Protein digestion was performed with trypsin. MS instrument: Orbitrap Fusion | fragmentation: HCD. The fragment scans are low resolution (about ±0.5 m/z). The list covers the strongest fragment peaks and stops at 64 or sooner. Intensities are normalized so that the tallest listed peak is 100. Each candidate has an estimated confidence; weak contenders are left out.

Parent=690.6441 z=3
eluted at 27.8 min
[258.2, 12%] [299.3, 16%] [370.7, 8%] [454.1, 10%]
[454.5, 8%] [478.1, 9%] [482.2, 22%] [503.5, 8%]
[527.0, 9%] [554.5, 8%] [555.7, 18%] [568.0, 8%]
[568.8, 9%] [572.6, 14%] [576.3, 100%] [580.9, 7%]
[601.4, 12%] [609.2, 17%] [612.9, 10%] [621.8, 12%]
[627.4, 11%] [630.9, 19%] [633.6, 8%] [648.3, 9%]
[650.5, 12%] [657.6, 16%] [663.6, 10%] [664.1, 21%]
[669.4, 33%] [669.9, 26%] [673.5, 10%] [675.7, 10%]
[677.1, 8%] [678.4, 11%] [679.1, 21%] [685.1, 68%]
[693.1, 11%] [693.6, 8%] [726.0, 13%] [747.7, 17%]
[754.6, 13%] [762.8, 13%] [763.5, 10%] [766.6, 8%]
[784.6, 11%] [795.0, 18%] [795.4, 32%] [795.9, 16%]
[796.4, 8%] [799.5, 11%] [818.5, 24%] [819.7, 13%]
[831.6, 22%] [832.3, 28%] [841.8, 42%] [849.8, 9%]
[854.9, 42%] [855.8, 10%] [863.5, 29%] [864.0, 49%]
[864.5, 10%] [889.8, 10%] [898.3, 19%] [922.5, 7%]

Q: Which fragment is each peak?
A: y4 at 503.5, y6 at 747.7, y7 at 818.5, y10^2 at 609.2, y13^2 at 766.6, y14^2 at 795.0, y15^3 at 576.3, b15^2 at 784.6, b16^2 at 841.8, b17^2 at 898.3, precursor-18^3 at 685.1, y7+i at 819.7

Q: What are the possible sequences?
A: GSSIHGSIDM(+15.99)NHADENLEK (confidence 99%)

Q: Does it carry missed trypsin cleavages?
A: No site was missed.

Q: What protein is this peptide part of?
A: Probable starch synthase 4, chloroplastic/amyloplastic (SS4, Q0WVX5), residues 102 to 120; the same sequence is also encoded elsewhere (other genes: 1).

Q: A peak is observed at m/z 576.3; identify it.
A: At m/z 576.3: y15^3, corresponding to the last 15 residues (HGSIDMNHADENLEK), charge 3+.

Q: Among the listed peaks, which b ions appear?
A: b15, b16 and b17.